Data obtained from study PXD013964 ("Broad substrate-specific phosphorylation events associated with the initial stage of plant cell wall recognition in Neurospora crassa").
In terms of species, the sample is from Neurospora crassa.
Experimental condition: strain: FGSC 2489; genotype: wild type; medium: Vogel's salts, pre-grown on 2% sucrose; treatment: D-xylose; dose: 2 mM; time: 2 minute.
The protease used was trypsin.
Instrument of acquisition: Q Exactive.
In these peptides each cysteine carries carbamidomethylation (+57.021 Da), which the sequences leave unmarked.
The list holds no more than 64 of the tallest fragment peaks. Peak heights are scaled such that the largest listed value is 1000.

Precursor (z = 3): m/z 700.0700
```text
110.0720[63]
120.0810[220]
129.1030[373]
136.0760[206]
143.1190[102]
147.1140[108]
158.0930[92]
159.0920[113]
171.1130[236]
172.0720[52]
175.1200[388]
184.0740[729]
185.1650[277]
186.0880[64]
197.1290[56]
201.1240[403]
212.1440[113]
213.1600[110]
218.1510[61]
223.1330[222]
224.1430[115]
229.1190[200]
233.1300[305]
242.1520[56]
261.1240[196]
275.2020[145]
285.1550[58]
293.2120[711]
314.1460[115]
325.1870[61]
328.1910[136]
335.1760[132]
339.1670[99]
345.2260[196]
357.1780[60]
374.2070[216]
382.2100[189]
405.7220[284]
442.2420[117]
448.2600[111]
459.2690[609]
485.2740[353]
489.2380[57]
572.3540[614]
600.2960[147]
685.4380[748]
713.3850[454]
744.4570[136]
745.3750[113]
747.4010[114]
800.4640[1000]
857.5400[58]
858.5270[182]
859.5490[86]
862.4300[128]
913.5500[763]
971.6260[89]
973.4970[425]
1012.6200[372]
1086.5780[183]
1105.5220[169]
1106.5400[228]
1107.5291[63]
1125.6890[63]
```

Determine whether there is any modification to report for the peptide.
No, nothing to report.

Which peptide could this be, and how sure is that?
DIKQDLPYLVLDLLNGLR
Confidence: 99%

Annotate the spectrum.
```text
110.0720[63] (unknown)
120.0810[220] (unknown)
129.1030[373] (unknown)
136.0760[206] (immonium Y)
143.1190[102] (int(GL-CO))
147.1140[108] (unknown)
158.0930[92] (y1-NH3)
159.0920[113] (unknown)
171.1130[236] (int(GL))
172.0720[52] (int(NG))
175.1200[388] (y1)
184.0740[729] (unknown)
185.1650[277] (int(LV-CO))
186.0880[64] (unknown)
197.1290[56] (unknown)
201.1240[403] (a2)
212.1440[113] (unknown)
213.1600[110] (int(LV))
218.1510[61] (unknown)
223.1330[222] (unknown)
224.1430[115] (unknown)
229.1190[200] (b2)
233.1300[305] (int(PY-CO))
242.1520[56] (unknown)
261.1240[196] (int(PY))
275.2020[145] (unknown)
285.1550[58] (int(LNG))
293.2120[711] (unknown)
314.1460[115] (unknown)
325.1870[61] (unknown)
328.1910[136] (unknown)
335.1760[132] (unknown)
339.1670[99] (unknown)
345.2260[196] (y3)
357.1780[60] (int(QDL))
374.2070[216] (int(LPY))
382.2100[189] (unknown)
405.7220[284] (b7++)
442.2420[117] (y4-NH3)
448.2600[111] (unknown)
459.2690[609] (y4)
485.2740[353] (b4)
489.2380[57] (int(DLPY))
572.3540[614] (y5)
600.2960[147] (b5)
685.4380[748] (y6)
713.3850[454] (b6)
744.4570[136] (unknown)
745.3750[113] (unknown)
747.4010[114] (unknown)
800.4640[1000] (y7)
857.5400[58] (unknown)
858.5270[182] (unknown)
859.5490[86] (unknown)
862.4300[128] (unknown)
913.5500[763] (y8)
971.6260[89] (unknown)
973.4970[425] (b8)
1012.6200[372] (y9)
1086.5780[183] (b9)
1105.5220[169] (unknown)
1106.5400[228] (unknown)
1107.5291[63] (unknown)
1125.6890[63] (unknown)
```